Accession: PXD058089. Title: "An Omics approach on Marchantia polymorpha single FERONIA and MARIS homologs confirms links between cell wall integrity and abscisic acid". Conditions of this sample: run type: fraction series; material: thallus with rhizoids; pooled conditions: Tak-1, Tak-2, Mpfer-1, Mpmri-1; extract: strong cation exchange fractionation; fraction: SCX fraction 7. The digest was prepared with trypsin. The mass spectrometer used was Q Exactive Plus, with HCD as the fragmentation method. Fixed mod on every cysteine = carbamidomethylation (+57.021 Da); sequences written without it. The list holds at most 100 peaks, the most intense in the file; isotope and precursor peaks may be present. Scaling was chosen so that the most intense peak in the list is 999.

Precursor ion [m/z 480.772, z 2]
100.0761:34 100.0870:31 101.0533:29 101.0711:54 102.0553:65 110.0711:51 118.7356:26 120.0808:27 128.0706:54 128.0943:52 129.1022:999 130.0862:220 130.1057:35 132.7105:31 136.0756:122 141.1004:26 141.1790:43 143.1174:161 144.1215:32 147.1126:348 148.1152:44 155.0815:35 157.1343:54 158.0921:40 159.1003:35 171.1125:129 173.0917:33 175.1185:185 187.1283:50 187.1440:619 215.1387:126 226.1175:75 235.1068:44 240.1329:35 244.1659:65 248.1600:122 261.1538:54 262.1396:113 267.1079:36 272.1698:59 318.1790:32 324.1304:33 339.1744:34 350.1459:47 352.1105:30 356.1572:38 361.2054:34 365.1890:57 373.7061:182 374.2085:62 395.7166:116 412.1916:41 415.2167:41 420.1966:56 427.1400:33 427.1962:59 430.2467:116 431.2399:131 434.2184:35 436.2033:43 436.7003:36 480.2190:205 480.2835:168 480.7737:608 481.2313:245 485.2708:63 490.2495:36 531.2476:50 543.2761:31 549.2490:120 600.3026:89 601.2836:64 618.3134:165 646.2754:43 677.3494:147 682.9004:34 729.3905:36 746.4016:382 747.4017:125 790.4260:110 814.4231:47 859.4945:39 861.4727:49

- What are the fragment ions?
  y1 +K = 147.11 | y2 +D = 262.14 | y3 +V = 361.21 | y4 +E = 490.25 | y5 +Q = 618.31 | y6 +K = 746.40 | y6^2 = 373.71 | y7 +L = 859.49 | y7^2 = 430.25 | b2 +TL = 215.14 | b7 = 814.42 | y1-18 = 129.10 | y1-17 = 130.09 | y5-18 = 600.30 | y5-17 = 601.28 | y6-17^2 = 365.19 | a2 = 187.14 | prec^2 = 480.77 | internal-KQEV = 485.27 | immonium Q = 101.07 | immonium E = 102.06 | y1-18 13C = 130.11 | y1 13C = 148.12 | y6^2 13C = 374.21 | y6 13C = 747.40

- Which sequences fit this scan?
  TLKQEVDK
Match confidence: 99%

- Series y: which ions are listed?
  y1, y2, y3, y4, y5, y6 and y7.

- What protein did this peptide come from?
  Uncharacterized protein (AXG93_903s1110, A0A176VZB9), residues 1083 to 1090.

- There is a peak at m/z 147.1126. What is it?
  The peak at m/z 147.1126 is assigned to y1, which represents the last residue (K), charge 1+.